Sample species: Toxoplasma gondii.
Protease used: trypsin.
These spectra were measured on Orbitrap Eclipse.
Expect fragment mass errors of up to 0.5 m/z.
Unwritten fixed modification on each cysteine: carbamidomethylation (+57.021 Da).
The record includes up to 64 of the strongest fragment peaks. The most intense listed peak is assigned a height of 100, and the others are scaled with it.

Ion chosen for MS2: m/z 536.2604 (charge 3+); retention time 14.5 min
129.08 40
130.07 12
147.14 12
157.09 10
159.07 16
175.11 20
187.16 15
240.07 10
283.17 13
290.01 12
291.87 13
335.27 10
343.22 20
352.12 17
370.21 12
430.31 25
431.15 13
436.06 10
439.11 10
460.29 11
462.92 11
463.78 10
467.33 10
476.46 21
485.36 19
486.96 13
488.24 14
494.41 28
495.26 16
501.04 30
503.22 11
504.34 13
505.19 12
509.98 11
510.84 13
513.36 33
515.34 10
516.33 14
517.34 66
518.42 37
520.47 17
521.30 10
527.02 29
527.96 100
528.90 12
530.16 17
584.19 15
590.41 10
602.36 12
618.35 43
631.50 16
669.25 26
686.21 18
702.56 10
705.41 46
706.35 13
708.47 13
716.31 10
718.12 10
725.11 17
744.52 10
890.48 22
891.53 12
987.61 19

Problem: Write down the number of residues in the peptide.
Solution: Length: 18 residues.

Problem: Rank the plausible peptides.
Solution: VSSTSASPGGASTSSPAR
Certainty: very strong
Alternative assignments: n/a

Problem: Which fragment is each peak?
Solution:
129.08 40 ?
130.07 12 ?
147.14 12 ?
157.09 10 ?
159.07 16 a2
175.11 20 y1
187.16 15 b2
240.07 10 ?
283.17 13 ?
290.01 12 ?
291.87 13 ?
335.27 10 ?
343.22 20 y3
352.12 17 ?
370.21 12 ?
430.31 25 y4
431.15 13 ?
436.06 10 ?
439.11 10 ?
460.29 11 ?
462.92 11 ?
463.78 10 ?
467.33 10 ?
476.46 21 ?
485.36 19 ?
486.96 13 ?
488.24 14 ?
494.41 28 y11 2+
495.26 16 ?
501.04 30 ?
503.22 11 ?
504.34 13 ?
505.19 12 ?
509.98 11 ?
510.84 13 ?
513.36 33 ?
515.34 10 b6-H2O
516.33 14 ?
517.34 66 y5
518.42 37 ?
520.47 17 ?
521.30 10 ?
527.02 29 ?
527.96 100 ?
528.90 12 ?
530.16 17 ?
584.19 15 ?
590.41 10 ?
602.36 12 b7-H2O
618.35 43 y6
631.50 16 ?
669.25 26 ?
686.21 18 ?
702.56 10 ?
705.41 46 y7
706.35 13 y7 M+1
708.47 13 ?
716.31 10 ?
718.12 10 ?
725.11 17 ?
744.52 10 ?
890.48 22 y10
891.53 12 y10 M+1
987.61 19 y11

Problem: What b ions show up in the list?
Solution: b2.